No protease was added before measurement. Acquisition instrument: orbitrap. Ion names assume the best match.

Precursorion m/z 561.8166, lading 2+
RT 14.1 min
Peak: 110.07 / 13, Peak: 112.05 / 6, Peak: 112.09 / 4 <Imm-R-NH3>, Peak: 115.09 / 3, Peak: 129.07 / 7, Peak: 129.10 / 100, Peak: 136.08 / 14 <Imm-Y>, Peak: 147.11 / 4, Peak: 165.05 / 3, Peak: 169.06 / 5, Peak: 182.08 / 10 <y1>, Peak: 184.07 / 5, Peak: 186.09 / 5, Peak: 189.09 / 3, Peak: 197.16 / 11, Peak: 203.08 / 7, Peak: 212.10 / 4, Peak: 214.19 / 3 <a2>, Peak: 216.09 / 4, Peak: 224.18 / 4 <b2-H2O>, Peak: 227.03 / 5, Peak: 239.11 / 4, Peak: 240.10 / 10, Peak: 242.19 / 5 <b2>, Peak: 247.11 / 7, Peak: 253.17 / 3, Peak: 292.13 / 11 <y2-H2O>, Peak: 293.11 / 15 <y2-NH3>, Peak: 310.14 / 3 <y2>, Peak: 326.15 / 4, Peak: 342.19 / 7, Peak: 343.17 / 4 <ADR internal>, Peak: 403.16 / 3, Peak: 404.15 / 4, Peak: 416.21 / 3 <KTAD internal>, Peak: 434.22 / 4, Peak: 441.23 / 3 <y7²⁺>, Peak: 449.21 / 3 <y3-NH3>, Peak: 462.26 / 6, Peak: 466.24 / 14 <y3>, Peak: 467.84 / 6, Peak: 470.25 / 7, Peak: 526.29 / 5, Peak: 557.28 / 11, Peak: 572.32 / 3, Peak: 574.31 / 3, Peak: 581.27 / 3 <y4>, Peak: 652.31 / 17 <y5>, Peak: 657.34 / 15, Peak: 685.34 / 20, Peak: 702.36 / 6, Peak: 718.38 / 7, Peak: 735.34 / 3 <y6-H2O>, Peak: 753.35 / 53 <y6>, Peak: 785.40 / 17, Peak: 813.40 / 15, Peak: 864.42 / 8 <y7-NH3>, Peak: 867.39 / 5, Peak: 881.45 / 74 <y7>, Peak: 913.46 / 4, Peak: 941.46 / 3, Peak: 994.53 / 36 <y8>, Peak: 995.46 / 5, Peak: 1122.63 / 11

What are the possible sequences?
* KIKTADRQY: secure, 99%
Likely also present: GQRQSQQQY/2 at m/z 561.77, with 186.09 [b2] | 342.19 [b3] | 470.25 [b4] | 557.28 [b5] | 685.34 [b6] | 813.40 [b7] | 941.46 [b8]